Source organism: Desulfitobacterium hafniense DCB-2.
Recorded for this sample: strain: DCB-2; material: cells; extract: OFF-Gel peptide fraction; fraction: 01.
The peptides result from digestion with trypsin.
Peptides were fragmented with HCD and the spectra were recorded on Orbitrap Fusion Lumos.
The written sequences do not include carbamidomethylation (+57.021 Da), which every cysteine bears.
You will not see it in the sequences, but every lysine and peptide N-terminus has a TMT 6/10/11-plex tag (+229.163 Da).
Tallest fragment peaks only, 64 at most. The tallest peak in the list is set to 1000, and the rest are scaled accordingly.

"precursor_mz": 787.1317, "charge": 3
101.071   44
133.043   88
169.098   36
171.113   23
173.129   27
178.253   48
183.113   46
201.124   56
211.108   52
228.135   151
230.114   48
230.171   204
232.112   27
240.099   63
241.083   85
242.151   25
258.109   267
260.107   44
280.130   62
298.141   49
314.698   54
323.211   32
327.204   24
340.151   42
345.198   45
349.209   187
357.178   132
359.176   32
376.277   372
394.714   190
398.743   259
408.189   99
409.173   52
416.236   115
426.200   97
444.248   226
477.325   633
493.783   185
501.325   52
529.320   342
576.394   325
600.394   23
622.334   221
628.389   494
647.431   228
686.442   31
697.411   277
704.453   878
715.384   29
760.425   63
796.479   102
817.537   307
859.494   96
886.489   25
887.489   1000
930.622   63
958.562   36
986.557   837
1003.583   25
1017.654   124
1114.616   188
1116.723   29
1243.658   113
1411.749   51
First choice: DAIVCVVQEVSLLGAVTK
Confidence: confident, 99%
Other possibilities: n/a
Molecular formula: C99[13C]8H185N23[15N]2O31S
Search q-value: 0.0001
Protein: Stage 0 sporulation protein A homolog (Dhaf_3481, B8FQ38)
Species: Desulfitobacterium hafniense
Stretches of unproven order: C5-V6
Marked peaks:
101.071   44 (imm Q)
133.043   88 (imm C(cam))
169.098   36 (?)
171.113   23 (int(LG))
173.129   27 (int(SL-CO))
178.253   48 (?)
183.113   46 (int(SL-H2O))
201.124   56 (int(SL))
211.108   52 (?)
228.135   151 (int(VQ))
230.114   48 (int(QE-CO))
230.171   204 (cleaved tag)
232.112   27 (int(VC-CO))
240.099   63 (int(QE-H2O))
241.083   85 (?)
242.151   25 (int(LGA))
258.109   267 (int(QE))
260.107   44 (int(VC))
280.130   62 (?)
298.141   49 (?)
314.698   54 (?)
323.211   32 (?)
327.204   24 (int(VVQ))
340.151   42 (?)
345.198   45 (b1)
349.209   187 (?)
357.178   132 (int(VQE))
359.176   32 (int(VCV))
376.277   372 (y1)
394.714   190 (?)
398.743   259 (?)
408.189   99 (?)
409.173   52 (?)
416.236   115 (b2)
426.200   97 (?)
444.248   226 (?)
477.325   633 (y2)
493.783   185 (?)
501.325   52 (a3)
529.320   342 (b3)
576.394   325 (y3)
600.394   23 (a4)
622.334   221 (?)
628.389   494 (b4)
647.431   228 (y4)
686.442   31 (y5-H2O)
697.411   277 (?)
704.453   878 (y5)
715.384   29 (?)
760.425   63 (?)
796.479   102 (?)
817.537   307 (y6)
859.494   96 (a6)
886.489   25 (?)
887.489   1000 (b6)
930.622   63 (y7)
958.562   36 (a7)
986.557   837 (b7)
1003.583   25 (?)
1017.654   124 (y8)
1114.616   188 (b8)
1116.723   29 (y9)
1243.658   113 (b9)
1411.749   51 (b11-H2O)